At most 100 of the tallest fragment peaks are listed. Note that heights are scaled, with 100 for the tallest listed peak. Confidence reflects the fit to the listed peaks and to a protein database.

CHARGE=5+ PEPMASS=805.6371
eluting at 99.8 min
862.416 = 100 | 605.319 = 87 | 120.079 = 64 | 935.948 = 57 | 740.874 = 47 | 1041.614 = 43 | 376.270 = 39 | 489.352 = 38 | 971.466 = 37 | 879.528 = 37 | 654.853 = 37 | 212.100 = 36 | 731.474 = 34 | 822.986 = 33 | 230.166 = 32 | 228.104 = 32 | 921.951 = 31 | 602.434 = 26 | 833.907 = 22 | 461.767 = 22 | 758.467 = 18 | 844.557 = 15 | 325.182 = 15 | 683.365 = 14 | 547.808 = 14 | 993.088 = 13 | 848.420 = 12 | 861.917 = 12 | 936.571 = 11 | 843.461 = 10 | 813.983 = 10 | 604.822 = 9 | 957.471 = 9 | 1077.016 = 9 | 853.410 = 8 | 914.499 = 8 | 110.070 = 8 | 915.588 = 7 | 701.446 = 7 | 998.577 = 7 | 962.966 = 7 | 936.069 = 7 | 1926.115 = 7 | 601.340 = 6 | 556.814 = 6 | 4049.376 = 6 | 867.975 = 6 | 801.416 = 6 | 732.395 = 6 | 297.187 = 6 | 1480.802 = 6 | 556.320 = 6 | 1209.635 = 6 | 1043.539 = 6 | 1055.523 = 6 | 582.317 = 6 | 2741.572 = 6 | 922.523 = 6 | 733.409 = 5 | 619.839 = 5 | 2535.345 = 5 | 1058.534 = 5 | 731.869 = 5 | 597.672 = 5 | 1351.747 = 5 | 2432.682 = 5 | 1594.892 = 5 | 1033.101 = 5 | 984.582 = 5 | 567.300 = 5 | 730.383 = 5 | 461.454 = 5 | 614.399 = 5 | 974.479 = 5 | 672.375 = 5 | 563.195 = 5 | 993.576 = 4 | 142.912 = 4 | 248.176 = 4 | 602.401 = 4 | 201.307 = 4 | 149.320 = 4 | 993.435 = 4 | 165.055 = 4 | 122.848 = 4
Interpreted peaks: 376.270 -> y(1), 489.352 -> y(2), 602.434 -> y(3), 731.474 -> y(4), 844.557 -> y(5), 915.588 -> y(6), 701.446 -> y(8)(2+), 758.467 -> y(9)(2+), 822.986 -> y(10)(2+), 879.528 -> y(11)(2+), 936.069 -> y(12)(2+), 993.088 -> y(13)(2+), 1041.614 -> y(14)(2+), 922.523 -> b(4), 461.767 -> b(4)(2+), 547.808 -> b(6)(2+), 1209.635 -> b(7), 605.319 -> b(7)(2+), 654.853 -> b(8)(2+), 683.365 -> b(9)(2+), 740.874 -> b(10)(2+), 833.907 -> b(12)(2+), 862.416 -> b(13)(2+), 935.948 -> b(14)(2+), 971.466 -> b(15)(2+), 1077.016 -> b(17)(2+), 813.983 -> y(10)-18(2+), 984.582 -> y(13)-17(2+), 1033.101 -> y(14)-17(2+), 731.869 -> b(10)-18(2+), 853.410 -> b(13)-18(2+), 212.100 -> internal PN, 325.182 -> internal PNI, 601.340 -> internal ENK(+229.16), 672.375 -> internal NK(+229.16)EA, 730.383 -> internal ENK(+229.16)E, 120.079 -> Imm-F, 230.166 -> intact tag, 936.571 -> y(12)(2+) M+1
Candidate: (+229.16)-YGK(+229.16)DATN(+0.98)VGDEGGFAPNILENK(+229.16)EALELLK(+229.16) selected as M+1 (prob. 0.90)
Molecular formula: C169[13C]16H296N38[15N]4O56
Intensity explained: 75%
Observed mass: 4023.149 Da (M+1 peak)

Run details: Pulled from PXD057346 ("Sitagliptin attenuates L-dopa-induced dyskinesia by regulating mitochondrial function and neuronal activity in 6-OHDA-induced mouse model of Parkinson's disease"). Derived from Mus musculus. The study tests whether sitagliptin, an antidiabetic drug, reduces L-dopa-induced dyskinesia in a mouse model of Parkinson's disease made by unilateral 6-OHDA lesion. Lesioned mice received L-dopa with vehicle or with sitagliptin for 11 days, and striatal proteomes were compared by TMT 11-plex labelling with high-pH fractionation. Experimental condition: run type: fraction series; material: striatum; mixed conditions: vehicle + L-dopa and sitagliptin + L-dopa; fraction: fraction 03. The digesting enzyme was trypsin. The instrument was Orbitrap Exploris 240, and the fragmentation method was HCD.